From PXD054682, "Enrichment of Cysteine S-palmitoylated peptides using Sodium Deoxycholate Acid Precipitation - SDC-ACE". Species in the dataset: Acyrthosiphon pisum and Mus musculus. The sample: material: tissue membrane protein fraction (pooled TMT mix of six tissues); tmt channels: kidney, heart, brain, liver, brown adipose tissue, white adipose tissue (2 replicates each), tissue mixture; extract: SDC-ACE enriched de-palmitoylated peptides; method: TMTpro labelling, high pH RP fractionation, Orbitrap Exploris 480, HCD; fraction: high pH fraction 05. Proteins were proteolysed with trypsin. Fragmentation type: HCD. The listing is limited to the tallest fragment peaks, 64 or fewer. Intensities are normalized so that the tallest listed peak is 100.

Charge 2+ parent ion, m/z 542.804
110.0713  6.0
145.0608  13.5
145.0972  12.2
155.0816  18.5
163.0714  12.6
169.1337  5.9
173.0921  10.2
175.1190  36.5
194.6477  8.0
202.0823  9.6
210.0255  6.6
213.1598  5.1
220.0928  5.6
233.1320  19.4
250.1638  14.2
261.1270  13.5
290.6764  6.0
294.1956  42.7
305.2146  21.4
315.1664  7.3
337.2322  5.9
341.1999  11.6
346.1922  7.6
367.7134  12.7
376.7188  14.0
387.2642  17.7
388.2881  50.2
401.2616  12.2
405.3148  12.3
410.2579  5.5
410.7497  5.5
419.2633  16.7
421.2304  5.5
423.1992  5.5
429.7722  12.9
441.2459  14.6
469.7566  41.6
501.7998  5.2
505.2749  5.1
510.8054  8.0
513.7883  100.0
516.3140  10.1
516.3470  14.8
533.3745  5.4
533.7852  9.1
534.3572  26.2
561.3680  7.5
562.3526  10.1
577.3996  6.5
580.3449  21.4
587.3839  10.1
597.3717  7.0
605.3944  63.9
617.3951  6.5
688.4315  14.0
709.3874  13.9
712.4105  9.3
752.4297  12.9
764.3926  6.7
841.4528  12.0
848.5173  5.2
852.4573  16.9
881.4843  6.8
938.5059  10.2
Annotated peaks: 163.0714 y2 +SG, 220.0928 y3 +G, 173.0921 b2 +AT, 605.3944 b3 +K[TMTpro], 752.4297 b4 +M[Oxidation], 376.7188 b4++, 145.0608 y2-H2O, 202.0823 y3-H2O, 315.1664 y4-H2O, 848.5173 y6-CH4SO, 155.0816 b2-H2O, 587.3839 b3-H2O, 688.4315 b4-CH4SO, 367.7134 b4-H2O++, 145.0972 a2, 577.3996 a3, 510.8054 p-CH4SO++, 305.2146 intact tag
Suggested sequence: ATK[TMTpro]M[Oxidation]LGSG
Assignment confidence: 99%
PTMs: a TMTpro tag on K3 and oxidation on M4 | Elemental formula: C39[13C]7H82N10[15N]2O15S | Monoisotopic mass: 1083.5919 Da | Matched intensity: 27% | Protein match: Synaptosomal-associated protein 25 (Snap25, P60879) | Taxon: Mus musculus | Neutral mass: 1083.593 Da | Residues whose order the peaks leave open: A1-T2, S7-G8